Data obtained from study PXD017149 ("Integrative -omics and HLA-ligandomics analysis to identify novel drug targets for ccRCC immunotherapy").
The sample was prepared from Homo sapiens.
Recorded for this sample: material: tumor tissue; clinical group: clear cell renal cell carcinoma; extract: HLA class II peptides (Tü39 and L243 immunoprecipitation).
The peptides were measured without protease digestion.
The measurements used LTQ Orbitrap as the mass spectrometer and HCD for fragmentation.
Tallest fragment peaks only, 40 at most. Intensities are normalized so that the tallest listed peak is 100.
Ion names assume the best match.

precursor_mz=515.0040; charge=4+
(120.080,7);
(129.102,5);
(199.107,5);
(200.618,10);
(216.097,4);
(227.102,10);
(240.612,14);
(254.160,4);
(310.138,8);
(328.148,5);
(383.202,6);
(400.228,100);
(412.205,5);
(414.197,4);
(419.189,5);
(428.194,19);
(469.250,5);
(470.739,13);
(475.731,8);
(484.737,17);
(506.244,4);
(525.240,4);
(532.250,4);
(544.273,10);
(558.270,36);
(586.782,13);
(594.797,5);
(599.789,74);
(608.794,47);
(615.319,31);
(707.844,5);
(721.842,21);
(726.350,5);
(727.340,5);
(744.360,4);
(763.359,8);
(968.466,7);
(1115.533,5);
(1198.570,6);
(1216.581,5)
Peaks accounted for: 400.228 [y4], 200.618 [y4(2+)], 615.319 [y6 +TN], 744.360 [y7 +E], 428.194 [b7(2+)], 968.466 [b8 +I], 484.737 [b8(2+)], 1115.533 [b9 +F], 558.270 [b9(2+)], 1216.581 [b10 +T], 608.794 [b10(2+)], 721.842 [b12(2+) +PE], 383.202 [y4-NH3], 726.350 [y7-H2O], 727.340 [y7-NH3], 412.205 [y8-H2O(2+)], 419.189 [b7-H2O(2+)], 475.731 [b8-H2O(2+)], 1198.570 [b10-H2O], 599.789 [b10-H2O(2+)], 763.359 [b13-H2O(2+)], 310.138 [a3], 199.107 [internal TP], 216.097 [internal TN], 227.102 [internal EP], 254.160 [internal PR], 328.148 [internal TPE], 469.250 [internal TNPR], 120.080 [imm F]
Match: [-17.0265]-QEPHRHSIFTPETNPRAG (confidence 0.90)
Mods: cyclisation to pyroglutamate on the N-terminus
Precursor error: -0.3 ppm
Backbone bonds with an ion: 7 of 17
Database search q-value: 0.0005